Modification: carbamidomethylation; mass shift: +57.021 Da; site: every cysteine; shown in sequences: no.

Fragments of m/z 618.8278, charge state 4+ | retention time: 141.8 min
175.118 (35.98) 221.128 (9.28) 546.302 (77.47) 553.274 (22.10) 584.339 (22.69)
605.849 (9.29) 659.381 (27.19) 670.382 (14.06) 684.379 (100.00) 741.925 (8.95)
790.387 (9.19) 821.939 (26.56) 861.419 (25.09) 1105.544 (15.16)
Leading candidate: RFRPNLVVQGAEPFAEDGWKR (confidence 0.90)
Mass error: -0.0 ppm; Explained intensity: 57%; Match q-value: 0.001; Protein's organism: Pseudomonas putida; Precursor neutral mass: 2471.282 Da; Residues the ladder does not order: R1-G10, A11-E12, P13-F14, E16-K20
Explained peaks: y1 = 175.118; y9²⁺ = 553.274; b10²⁺ = 584.339; b12²⁺ = 684.379; y6 = 790.387; y7 = 861.419; y9 = 1105.544

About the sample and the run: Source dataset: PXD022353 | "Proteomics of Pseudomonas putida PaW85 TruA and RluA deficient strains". The sample was obtained from Pseudomonas putida KT2440. Sample details: strain: PaW85 (KT2440 isogenic); material: whole cells; genotype: rluA deletion; medium: M9 glucose + casamino acids; time: mid-log phase. The peptides come from proteins digested with trypsin. Spectrometer: LTQ Orbitrap XL.